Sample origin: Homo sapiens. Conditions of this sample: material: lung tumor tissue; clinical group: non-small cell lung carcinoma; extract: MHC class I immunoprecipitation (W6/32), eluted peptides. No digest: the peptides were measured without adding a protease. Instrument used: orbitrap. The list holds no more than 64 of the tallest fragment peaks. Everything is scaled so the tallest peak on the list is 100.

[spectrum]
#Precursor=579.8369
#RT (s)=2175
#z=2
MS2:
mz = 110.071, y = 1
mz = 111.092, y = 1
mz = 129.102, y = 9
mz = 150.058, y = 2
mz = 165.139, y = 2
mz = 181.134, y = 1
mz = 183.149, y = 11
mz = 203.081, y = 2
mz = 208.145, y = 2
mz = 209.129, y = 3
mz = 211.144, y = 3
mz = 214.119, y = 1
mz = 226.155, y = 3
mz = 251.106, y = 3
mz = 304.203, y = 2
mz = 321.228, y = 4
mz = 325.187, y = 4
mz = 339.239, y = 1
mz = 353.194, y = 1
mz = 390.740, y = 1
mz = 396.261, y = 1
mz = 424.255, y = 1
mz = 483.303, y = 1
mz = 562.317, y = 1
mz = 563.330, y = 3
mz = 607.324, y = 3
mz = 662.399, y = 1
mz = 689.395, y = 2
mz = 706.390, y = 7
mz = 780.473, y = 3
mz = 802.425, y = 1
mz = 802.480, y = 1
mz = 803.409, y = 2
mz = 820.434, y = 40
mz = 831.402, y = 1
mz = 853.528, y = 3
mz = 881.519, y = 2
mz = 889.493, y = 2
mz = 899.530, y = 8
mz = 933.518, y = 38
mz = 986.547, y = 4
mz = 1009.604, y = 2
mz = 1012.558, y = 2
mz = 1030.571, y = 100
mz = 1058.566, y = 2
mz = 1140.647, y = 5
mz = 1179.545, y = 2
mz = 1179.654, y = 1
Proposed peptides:
- KPINVRVTTM (0.99)
Theoretical neutral mass: 1157.6591 Da
Explained intensity: 78%
Backbone bonds with an ion: 7 of 9
Observed mass: 1157.659 Da
Peak assignments: [(1030.571, "y9+"), (820.434, "y7+"), (933.518, "y8+"), (183.149, "PI-CO internal"), (706.390, "y6+"), (325.187, "PIN internal"), (321.228, "b3-H2O+"), (211.144, "PI internal"), (226.155, "b2+"), (251.106, "y2+"), (607.324, "y5+"), (209.129, "b2-NH3+"), (150.058, "y1+"), (1012.558, "y9-H2O+"), (208.145, "b2-H2O+"), (803.409, "y7-NH3+"), (339.239, "b3+"), (214.119, "NV internal"), (483.303, "INVR internal"), (424.255, "PINV internal"), (802.425, "y7-H2O+")]